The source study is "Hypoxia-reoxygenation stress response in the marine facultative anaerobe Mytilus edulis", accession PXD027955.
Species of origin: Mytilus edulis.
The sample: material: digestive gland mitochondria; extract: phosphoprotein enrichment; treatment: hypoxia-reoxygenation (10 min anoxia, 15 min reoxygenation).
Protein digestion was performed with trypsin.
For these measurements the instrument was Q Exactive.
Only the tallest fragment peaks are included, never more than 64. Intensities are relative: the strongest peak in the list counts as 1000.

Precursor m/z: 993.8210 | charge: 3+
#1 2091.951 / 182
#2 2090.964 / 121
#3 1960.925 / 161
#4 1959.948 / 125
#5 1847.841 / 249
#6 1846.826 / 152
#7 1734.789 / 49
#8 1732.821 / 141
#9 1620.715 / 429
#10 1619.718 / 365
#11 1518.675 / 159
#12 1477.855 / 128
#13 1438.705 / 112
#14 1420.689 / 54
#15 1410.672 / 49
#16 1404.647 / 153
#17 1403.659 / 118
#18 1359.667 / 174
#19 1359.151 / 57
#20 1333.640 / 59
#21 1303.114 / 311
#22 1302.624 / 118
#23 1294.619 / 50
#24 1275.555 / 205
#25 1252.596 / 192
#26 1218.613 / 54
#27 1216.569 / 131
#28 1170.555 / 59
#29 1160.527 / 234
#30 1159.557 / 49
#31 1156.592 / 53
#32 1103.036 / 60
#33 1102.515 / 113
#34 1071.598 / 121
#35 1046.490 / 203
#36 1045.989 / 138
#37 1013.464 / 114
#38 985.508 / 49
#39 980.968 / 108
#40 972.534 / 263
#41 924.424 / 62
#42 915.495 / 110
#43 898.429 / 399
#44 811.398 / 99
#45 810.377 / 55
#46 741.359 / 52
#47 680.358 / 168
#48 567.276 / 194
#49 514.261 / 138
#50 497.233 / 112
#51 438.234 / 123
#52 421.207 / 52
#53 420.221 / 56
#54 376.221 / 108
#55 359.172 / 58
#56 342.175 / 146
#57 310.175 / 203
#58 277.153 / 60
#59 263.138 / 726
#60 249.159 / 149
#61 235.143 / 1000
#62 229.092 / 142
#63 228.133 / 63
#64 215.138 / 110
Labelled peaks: [(310.175, "y2 +YK"), (438.234, "y3 +Q"), (567.276, "y4 +E"), (680.358, "y5 +L"), (811.398, "y6 +M"), (898.429, "y7 +S"), (1013.464, "y8 +D"), (1160.527, "y9 +F"), (1275.555, "y10 +D"), (1403.659, "y11 +K"), (1518.675, "y12 +D"), (1619.718, "y13 +T"), (810.377, "y13(2+)"), (1732.821, "y14 +I"), (1846.826, "y15 +N"), (1959.948, "y16 +L"), (2090.964, "y17 +M"), (1045.989, "y17(2+)"), (1102.515, "y18(2+) +L"), (1159.557, "y19(2+) +N"), (1216.569, "y20(2+) +N"), (1302.624, "y22(2+) +TA"), (1359.151, "y23(2+) +L"), (263.138, "b2 +VY"), (376.221, "b3 +L"), (420.221, "y3-18"), (421.207, "y3-17"), (235.143, "a2"), (215.138, "internal LT"), (228.133, "internal NL"), (229.092, "internal NN"), (249.159, "internal YL-28"), (277.153, "internal YL"), (342.175, "internal NNL"), (359.172, "internal NLM"), (1046.490, "y17(2+) isotope"), (1620.715, "y13 isotope"), (1847.841, "y15 isotope"), (2091.951, "y17 isotope")]
Possible sequences: {"VYLTANNLMLNITDKDFDSMLEQYK": 0.99}
Elemental formula: C132H207N31O43S2; Monoisotopic mass: 2978.4405 Da; Explained intensity: 73%; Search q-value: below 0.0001; Source protein: PHB2 (MEDL_23661, A0A8S3RSP0); Residues: 340-364; Precursor neutral mass: 2978.441 Da; Residues the ladder does not order: V1-Y2, T4-A5, Y24-K25